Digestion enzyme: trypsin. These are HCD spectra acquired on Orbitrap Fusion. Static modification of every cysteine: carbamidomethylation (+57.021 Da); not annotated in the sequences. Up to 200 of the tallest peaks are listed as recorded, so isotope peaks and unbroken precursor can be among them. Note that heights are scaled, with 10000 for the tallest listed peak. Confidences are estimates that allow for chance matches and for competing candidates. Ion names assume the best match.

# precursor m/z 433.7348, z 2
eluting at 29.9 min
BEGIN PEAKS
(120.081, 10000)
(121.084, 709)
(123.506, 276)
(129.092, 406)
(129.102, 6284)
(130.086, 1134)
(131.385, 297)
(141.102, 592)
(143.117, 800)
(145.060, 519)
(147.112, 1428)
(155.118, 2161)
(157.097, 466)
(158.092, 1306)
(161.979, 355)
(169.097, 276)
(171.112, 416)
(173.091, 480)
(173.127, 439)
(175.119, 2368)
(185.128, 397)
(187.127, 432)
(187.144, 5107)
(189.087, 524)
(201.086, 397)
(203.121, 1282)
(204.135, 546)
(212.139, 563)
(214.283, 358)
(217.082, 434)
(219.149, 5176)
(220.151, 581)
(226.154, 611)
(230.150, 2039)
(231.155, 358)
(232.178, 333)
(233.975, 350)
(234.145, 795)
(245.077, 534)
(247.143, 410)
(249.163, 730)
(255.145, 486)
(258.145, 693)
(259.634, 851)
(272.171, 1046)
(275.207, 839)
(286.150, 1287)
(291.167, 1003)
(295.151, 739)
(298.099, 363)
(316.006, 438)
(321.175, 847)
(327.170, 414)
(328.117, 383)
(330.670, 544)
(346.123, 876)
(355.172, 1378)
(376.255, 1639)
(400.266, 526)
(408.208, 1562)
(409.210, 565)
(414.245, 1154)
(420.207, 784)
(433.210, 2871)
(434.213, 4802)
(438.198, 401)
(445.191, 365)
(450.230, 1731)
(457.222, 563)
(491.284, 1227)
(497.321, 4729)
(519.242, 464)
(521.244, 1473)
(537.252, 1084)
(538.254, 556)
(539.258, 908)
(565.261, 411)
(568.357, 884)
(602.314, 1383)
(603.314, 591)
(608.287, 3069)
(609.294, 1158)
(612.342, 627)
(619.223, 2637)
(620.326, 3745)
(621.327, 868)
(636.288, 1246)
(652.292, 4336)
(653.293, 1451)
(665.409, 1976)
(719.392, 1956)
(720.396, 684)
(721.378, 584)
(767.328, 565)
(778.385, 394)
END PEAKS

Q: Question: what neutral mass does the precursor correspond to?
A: Using (m/z − 1.00728) × 2, the mass is 865.455 Da.

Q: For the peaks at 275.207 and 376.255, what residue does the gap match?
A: The spacing comes out at 101.048. That corresponds to threonine (T), residue mass 101.048.

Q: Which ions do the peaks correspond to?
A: y1 +K = 147.11, y2 +K = 275.21, y3 +T = 376.26, y4 +D = 491.28, y5 +E = 620.33, y6 +V = 719.39, b2 +FV = 247.14, y1-H2O = 129.10, y1-NH3 = 130.09, y5-H2O = 602.31, a2 = 219.15, int EDT = 346.12, int VEDT = 445.19, imm(F) = 120.08, imm(F) isotope = 121.08, a2 isotope = 220.15, y5-H2O isotope = 603.31, y5 isotope = 621.33, y6 isotope = 720.40

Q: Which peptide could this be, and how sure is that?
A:
1. FVEDTKK [99%]

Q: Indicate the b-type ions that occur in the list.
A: b2.

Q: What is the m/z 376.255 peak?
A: At m/z 376.255 the ion is y3, which denotes the last 3 residues (TKK), charge 1+.

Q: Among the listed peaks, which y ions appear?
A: y1, y2, y3, y4, y5 and y6.

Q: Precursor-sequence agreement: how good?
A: Expected m/z 433.7345; deviation +0.6 ppm.